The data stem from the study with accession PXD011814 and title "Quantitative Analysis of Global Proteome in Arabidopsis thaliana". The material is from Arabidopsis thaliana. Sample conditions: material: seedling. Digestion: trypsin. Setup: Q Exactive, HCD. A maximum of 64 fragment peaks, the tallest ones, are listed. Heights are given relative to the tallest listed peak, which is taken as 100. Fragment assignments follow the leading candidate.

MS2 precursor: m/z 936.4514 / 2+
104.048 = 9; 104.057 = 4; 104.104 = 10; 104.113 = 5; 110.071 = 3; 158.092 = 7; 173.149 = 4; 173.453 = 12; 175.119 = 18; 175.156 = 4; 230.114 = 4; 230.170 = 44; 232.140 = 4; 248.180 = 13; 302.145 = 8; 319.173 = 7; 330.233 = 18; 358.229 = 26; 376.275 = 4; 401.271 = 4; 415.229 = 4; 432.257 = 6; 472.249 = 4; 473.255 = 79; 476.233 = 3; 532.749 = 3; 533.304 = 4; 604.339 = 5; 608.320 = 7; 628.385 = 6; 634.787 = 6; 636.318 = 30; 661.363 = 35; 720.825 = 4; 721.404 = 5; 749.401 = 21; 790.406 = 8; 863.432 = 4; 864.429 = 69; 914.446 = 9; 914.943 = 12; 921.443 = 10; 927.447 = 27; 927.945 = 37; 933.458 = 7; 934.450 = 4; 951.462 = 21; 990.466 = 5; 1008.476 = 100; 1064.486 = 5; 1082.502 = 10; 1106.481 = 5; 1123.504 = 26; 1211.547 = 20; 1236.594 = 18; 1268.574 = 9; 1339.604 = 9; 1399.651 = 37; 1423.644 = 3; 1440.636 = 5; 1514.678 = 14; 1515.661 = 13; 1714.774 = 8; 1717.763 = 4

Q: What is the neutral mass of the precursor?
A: Mass (neutral) 1870.888 Da, computed as (m/z − 1.00728) × 2.

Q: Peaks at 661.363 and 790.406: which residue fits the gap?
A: The spacing of 129.043 matches glutamate (E), whose residue mass is 129.043.

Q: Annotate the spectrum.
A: 1008.48 y10, 473.26 b2, 864.43 b5, 230.17 whole tag, 927.95 precursor-NH3 2+, 1399.65 y13, 661.36 y7, 636.32 b3, 927.45 precursor-H2O 2+, 1123.50 y11, 358.23 b1, 951.46 b6, 749.40 b4, 1211.55 b8, 1236.59 y12, 330.23 a1, 175.12 y1, 1514.68 y14, 1082.50 b7, 921.44 y9, 1268.57 b9, 1339.60 b10, 302.15 y3-NH3, 790.41 y8, 933.46 b6-H2O, 608.32 a3, 319.17 y3, 158.09 y1-NH3, 432.26 y4, 990.47 y10-H2O, 1106.48 y11-NH3, 1064.49 b7-H2O, 721.40 a4, 604.34 y6, 533.30 y5, 415.23 y4-NH3, 232.14 y2, 230.11 int(GAT)

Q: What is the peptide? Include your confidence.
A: [+229.1629]-QDYIDSMEGATLSGR
Estimated confidence: firm
Other contenders: none in contention

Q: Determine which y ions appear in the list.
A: y1, y2, y3, y4, y5, y6, y7, y8, y9, y10, y11, y12, y13 and y14.

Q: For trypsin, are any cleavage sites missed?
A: None present.